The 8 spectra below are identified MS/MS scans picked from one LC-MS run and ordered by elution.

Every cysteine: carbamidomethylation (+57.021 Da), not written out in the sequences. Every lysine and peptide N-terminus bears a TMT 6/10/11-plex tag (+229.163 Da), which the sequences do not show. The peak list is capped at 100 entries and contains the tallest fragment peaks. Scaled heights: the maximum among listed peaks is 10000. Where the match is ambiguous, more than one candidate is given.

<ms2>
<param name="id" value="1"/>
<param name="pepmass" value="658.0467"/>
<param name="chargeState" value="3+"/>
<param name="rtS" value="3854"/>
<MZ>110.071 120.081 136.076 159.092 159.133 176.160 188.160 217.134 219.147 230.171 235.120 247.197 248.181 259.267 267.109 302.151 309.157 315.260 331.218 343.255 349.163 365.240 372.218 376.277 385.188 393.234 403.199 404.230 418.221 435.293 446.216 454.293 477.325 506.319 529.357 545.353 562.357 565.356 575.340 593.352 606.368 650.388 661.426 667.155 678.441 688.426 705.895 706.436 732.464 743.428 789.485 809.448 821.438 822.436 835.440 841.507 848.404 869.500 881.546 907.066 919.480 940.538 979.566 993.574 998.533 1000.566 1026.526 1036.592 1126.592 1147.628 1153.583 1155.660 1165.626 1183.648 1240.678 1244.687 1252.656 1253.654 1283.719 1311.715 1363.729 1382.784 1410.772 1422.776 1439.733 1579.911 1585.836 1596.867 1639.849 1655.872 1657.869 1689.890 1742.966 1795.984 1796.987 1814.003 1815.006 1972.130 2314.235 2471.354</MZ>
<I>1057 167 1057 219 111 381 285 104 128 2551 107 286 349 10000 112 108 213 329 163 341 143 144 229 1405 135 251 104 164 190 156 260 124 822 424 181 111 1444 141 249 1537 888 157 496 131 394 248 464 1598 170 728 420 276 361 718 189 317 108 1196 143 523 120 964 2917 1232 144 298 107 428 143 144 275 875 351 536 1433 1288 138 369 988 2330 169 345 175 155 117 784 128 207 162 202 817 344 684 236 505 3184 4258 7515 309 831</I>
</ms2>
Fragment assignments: {"y1": 376.28, "y2": 562.36, "y3": 661.43, "y3++": 331.22, "y4": 732.46, "y5": 789.49, "y7": 993.57, "y9": 1165.63, "y11": 1579.91, "b1": 393.23, "b5": 979.57, "b6": 1036.59, "b7": 1183.65, "b8": 1240.68, "b9": 1311.72, "b10": 1410.77, "b10++": 705.90, "b11": 1596.87, "a1": 365.24, "a7": 1155.66, "a9": 1283.72, "a10": 1382.78, "precursor": 1972.13, "F immonium": 120.08, "Y immonium": 136.08, "W immonium": 159.09, "cleaved tag": 230.17}
Plausible peptides:
  YGKGDGFGAVWK - 99%

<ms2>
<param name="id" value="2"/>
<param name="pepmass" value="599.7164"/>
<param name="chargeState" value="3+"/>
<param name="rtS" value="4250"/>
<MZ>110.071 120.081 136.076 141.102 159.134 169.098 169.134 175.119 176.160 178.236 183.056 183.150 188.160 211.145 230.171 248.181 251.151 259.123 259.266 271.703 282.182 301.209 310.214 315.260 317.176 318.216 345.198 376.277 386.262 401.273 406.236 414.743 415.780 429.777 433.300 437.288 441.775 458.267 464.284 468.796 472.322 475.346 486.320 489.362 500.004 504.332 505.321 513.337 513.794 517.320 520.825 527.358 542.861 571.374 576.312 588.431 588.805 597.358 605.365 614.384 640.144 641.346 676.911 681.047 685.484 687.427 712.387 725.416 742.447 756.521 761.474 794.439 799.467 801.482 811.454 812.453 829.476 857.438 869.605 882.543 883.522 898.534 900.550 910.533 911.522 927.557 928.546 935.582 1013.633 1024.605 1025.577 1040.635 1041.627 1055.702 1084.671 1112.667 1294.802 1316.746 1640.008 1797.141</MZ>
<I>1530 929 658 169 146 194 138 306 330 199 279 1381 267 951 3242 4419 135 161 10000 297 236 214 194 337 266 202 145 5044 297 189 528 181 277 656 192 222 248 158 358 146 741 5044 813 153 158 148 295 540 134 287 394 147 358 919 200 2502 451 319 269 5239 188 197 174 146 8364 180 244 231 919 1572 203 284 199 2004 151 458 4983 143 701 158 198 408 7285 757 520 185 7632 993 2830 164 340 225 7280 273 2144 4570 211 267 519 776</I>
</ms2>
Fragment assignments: {"y1": 376.28, "y2": 475.35, "y3": 588.43, "y4": 685.48, "y5": 756.52, "y6": 869.61, "y8": 1055.70, "b3": 614.38, "b4": 742.45, "b5": 829.48, "b6": 928.55, "b7": 1041.63, "b8": 1112.67, "b9++": 605.37, "b3-NH3": 597.36, "b4-NH3": 725.42, "b5-NH3": 812.45, "b5-H2O++": 406.24, "b6-H2O": 910.53, "b6-NH3": 911.52, "b7-NH3": 1024.61, "a5": 801.48, "a6": 900.55, "a7": 1013.63, "a8": 1084.67, "precursor": 1797.14, "internal AP-CO": 141.10, "internal AP": 169.10, "internal PL-CO": 183.15, "internal PL": 211.15, "internal LAP": 282.18, "internal PLV": 310.21, "cleaved tag": 230.17}
Plausible peptides:
  RIDQSVLAPLVK - 99%

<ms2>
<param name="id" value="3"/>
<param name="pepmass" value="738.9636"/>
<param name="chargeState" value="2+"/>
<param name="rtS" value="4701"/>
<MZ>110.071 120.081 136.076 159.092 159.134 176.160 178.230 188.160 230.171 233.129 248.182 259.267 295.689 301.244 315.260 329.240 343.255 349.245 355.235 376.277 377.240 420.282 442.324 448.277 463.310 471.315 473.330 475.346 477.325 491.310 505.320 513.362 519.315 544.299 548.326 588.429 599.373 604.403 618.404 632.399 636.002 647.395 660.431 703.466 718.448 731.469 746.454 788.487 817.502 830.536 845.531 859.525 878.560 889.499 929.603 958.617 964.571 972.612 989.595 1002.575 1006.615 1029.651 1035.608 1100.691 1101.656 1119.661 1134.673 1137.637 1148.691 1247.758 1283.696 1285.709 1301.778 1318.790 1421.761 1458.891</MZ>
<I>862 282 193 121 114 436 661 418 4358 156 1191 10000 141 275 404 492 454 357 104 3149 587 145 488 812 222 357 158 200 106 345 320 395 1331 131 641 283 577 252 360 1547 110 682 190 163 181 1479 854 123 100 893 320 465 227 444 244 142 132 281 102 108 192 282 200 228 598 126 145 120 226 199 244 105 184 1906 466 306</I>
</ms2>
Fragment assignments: {"y1": 376.28, "y3": 548.33, "y4": 647.40, "y6": 845.53, "y7": 958.62, "y8": 1029.65, "y9": 1100.69, "b1": 377.24, "b2": 448.28, "b3": 519.32, "b4": 632.40, "b5": 731.47, "b6": 830.54, "b7": 929.60, "b9": 1101.66, "a1": 349.25, "a2": 420.28, "a4": 604.40, "internal AALV": 355.24, "F immonium": 120.08, "cleaved tag": 230.17}
Plausible peptides:
  FAALVVVGDK - 99%

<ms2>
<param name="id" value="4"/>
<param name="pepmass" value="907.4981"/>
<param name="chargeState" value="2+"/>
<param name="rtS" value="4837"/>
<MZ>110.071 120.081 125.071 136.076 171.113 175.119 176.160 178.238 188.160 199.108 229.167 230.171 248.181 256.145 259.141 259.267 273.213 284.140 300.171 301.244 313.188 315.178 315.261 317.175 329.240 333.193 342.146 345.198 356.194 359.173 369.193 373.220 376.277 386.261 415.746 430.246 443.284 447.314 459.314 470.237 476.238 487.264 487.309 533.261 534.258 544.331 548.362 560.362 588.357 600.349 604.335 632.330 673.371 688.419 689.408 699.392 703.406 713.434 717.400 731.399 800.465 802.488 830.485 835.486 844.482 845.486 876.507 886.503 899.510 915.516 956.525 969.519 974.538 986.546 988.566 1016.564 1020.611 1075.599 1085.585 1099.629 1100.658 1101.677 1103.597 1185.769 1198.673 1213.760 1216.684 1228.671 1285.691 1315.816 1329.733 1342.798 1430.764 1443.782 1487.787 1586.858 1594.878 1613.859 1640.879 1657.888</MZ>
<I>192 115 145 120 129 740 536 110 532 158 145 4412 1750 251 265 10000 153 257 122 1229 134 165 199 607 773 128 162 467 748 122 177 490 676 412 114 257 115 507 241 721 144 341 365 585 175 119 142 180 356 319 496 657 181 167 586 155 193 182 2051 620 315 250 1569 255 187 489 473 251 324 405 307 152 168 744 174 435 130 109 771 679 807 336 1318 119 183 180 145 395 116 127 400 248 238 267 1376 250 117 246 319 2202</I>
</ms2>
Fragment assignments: {"y1": 376.28, "y2": 447.31, "y3": 548.36, "b1": 345.20, "b2": 476.24, "b3": 533.26, "b4": 632.33, "b5": 731.40, "b6": 844.48, "b7": 915.52, "y5-CH4SO": 688.42, "y6-CH4SO": 835.49, "a4": 604.34, "a5": 703.41, "F immonium": 120.08, "cleaved tag": 230.17}
Plausible peptides:
  DMGVVLAFGM(+15.99)TAK - 90%

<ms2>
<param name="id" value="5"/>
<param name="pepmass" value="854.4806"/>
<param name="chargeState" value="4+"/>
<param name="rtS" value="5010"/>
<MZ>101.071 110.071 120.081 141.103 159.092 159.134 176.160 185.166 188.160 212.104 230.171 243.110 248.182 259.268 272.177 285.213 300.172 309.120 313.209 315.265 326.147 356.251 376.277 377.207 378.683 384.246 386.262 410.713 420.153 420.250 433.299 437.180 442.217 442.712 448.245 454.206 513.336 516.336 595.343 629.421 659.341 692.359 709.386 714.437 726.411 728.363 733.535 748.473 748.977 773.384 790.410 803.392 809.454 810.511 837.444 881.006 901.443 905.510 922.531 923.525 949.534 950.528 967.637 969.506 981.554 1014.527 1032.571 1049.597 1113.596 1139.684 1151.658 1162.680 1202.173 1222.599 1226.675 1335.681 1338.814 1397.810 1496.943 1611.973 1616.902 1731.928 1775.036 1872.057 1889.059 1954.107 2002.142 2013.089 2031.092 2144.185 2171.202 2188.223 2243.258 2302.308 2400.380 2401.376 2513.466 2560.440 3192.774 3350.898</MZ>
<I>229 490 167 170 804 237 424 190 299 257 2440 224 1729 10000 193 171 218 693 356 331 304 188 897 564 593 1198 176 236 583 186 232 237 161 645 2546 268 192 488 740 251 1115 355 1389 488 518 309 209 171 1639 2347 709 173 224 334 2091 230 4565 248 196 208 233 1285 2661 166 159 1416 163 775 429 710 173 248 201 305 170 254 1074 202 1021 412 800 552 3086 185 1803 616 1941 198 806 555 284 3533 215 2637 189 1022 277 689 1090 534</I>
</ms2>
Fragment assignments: {"y1": 376.28, "y2": 733.54, "y4": 967.64, "y6": 1139.68, "y7": 1496.94, "y7++": 748.98, "y8": 1611.97, "y9": 1775.04, "y13": 2302.31, "y13++": 1151.66, "y14": 2401.38, "b1": 377.21, "b2": 448.25, "b4": 659.34, "b5": 773.38, "b6": 901.44, "b7": 1014.53, "b8": 1113.60, "b9": 1226.68, "y10-H2O": 1872.06, "y12-H2O": 2171.20, "b2-CH4SO": 384.25, "b4-CH4SO": 595.34, "b5-CH4SO": 709.39, "b6-CH4SO": 837.44, "b7-CH4SO": 950.53, "b8-CH4SO": 1049.60, "b9-CH4SO": 1162.68, "a2": 420.25, "internal PNN": 326.15, "internal PNNQ": 454.21, "Q immonium": 101.07, "F immonium": 120.08, "W immonium": 159.09, "cleaved tag": 230.17}
Plausible peptides:
  M(+15.99)APNNQLVIWLDYDKGDSFKK - 99%

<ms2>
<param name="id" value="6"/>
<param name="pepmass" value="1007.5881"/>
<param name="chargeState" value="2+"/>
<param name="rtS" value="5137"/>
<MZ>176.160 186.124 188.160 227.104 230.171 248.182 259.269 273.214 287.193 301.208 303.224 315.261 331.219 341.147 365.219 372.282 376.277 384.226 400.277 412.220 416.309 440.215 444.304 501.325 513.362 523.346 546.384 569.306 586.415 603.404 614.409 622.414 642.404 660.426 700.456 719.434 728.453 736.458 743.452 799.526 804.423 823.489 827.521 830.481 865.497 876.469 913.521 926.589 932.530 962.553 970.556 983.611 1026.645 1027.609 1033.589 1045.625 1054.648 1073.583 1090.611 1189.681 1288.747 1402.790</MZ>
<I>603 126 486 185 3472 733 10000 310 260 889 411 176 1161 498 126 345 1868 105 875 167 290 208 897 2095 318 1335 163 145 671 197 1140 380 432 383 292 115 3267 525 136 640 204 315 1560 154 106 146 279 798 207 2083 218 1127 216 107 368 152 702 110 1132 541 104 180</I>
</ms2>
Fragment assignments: {"y1": 376.28, "y3": 546.38, "y4": 603.40, "y5": 660.43, "y6": 823.49, "y7": 970.56, "b1": 301.21, "b2": 400.28, "b3": 513.36, "b4": 642.40, "b5": 743.45, "b6": 830.48, "b7-H2O": 913.52, "a1": 273.21, "a2": 372.28, "a4": 614.41, "cleaved tag": 230.17}
Plausible peptides:
  AVLETSTLFYGGGIK - 90%

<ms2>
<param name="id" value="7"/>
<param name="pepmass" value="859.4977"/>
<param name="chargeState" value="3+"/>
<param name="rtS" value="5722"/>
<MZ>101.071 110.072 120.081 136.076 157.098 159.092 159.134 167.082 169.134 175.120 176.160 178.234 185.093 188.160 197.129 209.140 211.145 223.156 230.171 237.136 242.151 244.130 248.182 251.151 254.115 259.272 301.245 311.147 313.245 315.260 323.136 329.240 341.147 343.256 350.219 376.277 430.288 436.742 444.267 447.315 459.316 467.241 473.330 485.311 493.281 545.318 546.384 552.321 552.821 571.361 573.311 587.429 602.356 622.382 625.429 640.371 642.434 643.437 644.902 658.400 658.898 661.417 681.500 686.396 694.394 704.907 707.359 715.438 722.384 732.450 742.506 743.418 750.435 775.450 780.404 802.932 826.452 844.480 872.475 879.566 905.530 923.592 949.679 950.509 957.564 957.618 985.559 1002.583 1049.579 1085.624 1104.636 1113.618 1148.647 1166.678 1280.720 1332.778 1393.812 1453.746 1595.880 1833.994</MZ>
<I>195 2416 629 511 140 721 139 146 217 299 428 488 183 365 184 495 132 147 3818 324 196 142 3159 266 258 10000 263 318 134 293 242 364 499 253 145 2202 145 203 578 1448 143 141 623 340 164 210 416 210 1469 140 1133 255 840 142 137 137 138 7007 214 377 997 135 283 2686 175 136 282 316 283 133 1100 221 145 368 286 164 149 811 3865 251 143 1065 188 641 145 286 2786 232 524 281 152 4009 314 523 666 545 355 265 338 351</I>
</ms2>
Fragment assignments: {"y1": 376.28, "y2": 447.32, "y3": 546.38, "y4": 643.44, "y5": 742.51, "y6": 879.57, "y12++": 732.45, "b1": 329.24, "b2": 444.27, "b3": 573.31, "b4": 686.40, "b5": 872.48, "b6": 985.56, "b7": 1113.62, "y2-NH3": 430.29, "y4-H2O": 625.43, "a1": 301.25, "a3": 545.32, "a4": 658.40, "a5": 844.48, "a6": 957.56, "a7": 1085.62, "internal PS-CO": 157.10, "internal PS-H2O": 167.08, "internal VP-CO": 169.13, "internal PS": 185.09, "internal VP": 197.13, "internal HV-CO": 209.14, "internal LH-CO": 223.16, "internal HV": 237.14, "internal IQ": 242.15, "internal LH": 251.15, "internal LHV": 350.22, "Q immonium": 101.07, "H immonium": 110.07, "W immonium": 159.09, "cleaved tag": 230.17}
Plausible peptides:
  VDELWIQPSSSLLHVPVAK - 99%

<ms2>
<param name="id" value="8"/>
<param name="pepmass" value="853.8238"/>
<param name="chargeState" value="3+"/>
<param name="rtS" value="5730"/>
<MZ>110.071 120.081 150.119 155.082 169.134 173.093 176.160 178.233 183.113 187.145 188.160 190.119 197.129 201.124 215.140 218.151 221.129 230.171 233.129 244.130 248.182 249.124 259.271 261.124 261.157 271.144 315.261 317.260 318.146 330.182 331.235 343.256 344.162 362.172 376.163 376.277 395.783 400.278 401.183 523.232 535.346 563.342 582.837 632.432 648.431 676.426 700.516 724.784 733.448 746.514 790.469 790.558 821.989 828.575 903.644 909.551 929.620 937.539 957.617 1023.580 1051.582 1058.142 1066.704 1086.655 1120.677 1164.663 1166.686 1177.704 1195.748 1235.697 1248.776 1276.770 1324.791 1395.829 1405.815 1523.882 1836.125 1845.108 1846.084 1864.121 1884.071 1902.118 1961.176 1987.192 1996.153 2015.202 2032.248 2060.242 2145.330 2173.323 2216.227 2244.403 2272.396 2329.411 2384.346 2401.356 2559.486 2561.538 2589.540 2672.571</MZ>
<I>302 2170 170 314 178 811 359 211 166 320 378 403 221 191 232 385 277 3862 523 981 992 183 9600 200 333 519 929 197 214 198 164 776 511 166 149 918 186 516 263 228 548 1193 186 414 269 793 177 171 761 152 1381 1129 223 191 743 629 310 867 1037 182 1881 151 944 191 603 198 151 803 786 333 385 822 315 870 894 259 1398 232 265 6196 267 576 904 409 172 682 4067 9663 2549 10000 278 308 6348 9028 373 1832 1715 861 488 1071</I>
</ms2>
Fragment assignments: {"y1": 376.28, "y3": 790.56, "y3++": 395.78, "y4": 903.64, "y5": 1066.70, "y6": 1195.75, "y7": 1324.79, "y8": 1395.83, "y13": 1884.07, "b1": 343.26, "b2": 400.28, "b3": 563.34, "b4": 676.43, "b5": 733.45, "b6": 790.47, "b7": 937.54, "b8": 1051.58, "b9": 1164.66, "b10": 1235.70, "a1": 315.26, "a3": 535.35, "a4": 648.43, "a8": 1023.58, "precursor": 2559.49, "F immonium": 120.08, "cleaved tag": 230.17}
Plausible peptides:
  IGYIGGFNIAEEYLGKK - 90%

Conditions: organism=Bacillus subtilis PY79. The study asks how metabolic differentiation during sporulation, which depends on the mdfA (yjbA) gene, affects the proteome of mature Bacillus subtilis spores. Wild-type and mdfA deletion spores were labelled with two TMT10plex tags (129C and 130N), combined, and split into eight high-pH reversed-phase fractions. The sample: strain: PY79; material: mature spores; extract: high pH reversed-phase peptide fraction; fraction: 7. Enzymatic digestion was performed using trypsin. Which instrument? Orbitrap Fusion.